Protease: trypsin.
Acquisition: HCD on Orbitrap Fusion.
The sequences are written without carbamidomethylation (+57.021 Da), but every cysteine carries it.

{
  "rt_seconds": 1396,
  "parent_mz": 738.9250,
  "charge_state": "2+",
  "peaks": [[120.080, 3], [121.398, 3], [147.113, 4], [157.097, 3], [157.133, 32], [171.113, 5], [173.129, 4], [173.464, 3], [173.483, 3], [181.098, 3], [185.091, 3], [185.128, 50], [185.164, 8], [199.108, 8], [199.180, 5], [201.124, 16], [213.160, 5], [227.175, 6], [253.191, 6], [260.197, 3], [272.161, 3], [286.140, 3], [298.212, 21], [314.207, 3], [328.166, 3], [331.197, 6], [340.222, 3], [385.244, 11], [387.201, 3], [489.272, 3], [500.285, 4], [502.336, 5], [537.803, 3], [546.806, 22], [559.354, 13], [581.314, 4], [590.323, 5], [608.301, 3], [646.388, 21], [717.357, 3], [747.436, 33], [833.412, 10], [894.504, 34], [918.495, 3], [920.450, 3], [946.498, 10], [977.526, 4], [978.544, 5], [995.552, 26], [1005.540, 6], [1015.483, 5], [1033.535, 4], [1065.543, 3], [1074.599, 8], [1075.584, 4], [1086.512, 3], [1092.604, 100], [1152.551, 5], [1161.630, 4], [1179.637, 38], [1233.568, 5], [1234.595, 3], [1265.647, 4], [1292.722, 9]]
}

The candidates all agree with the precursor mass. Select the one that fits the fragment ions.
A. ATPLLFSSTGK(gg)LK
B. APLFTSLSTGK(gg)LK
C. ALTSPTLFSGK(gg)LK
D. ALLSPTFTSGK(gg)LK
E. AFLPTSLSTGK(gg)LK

Chosen: D (ALLSPTFTSGK(gg)LK). Number of matched b and y ions: 6 for A, 6 for B, 8 for C, 17 for D and 6 for E.

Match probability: 99%
Fragment ions:
ion	m/z
Imm-F	120.080
y1	147.113
internal SP-CO	157.097
a2	157.133
internal PT-CO	171.113
internal LS-CO	173.129
internal PT-H2O	181.098
internal SP	185.091
b2	185.128
internal PT	199.108
internal LL-CO	199.180
internal LS	201.124
internal LL	227.175
y2	260.197
internal SPT	286.140
b3	298.212
internal LLS	314.207
b4	385.244
internal SGK(gg)	387.201
y8-H2O^2+	489.272
internal SGK(gg)L	500.285
y3	502.336
y9-H2O^2+	537.803
y9^2+	546.806
y4	559.354
y10-H2O^2+	581.314
y10^2+	590.323
y5	646.388
y6	747.436
y7	894.504
b9	918.495
y8	995.552
y9-H2O	1074.599
y9-NH3	1075.584
y9	1092.604
y10-H2O	1161.630
y10	1179.637
y11	1292.722